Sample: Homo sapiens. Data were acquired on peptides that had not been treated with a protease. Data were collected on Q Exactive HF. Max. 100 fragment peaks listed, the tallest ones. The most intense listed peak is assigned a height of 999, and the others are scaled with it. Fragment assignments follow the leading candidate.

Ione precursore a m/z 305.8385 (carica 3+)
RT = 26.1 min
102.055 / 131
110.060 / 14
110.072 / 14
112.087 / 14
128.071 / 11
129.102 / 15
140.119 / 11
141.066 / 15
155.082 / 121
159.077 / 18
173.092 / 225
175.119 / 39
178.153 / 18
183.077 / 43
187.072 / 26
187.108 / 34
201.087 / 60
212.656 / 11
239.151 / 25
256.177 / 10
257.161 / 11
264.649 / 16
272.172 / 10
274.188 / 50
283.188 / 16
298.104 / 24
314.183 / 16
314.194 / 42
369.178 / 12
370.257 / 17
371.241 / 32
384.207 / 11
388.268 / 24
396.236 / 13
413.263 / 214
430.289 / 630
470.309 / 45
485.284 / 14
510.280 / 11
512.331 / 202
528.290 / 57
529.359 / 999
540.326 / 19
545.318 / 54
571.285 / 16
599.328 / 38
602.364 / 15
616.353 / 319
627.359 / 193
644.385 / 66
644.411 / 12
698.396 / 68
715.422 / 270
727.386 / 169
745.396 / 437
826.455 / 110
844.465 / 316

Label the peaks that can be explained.
y2: 274.188
y3: 430.289
y4: 529.359
y5: 644.385
y6: 715.422
y7: 844.465
b2: 201.087
y2-H2O: 256.177
y2-NH3: 257.161
y3-NH3: 413.263
y4-NH3: 512.331
y5-NH3: 627.359
y5-NH3++: 314.183
y6-NH3: 698.396
y7-H2O: 826.455
b2-H2O: 183.077
a2: 173.092
int. AD-CO: 159.077
int. AD: 187.072
immonium E: 102.055
immonium R-NH3: 112.087

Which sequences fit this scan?
AEADVRRV
Reliability: 0.99

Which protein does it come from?
TGF-beta-activated kinase 1 and MAP3K7-binding protein 1 (TAB1, Q15750), residues 98 to 105.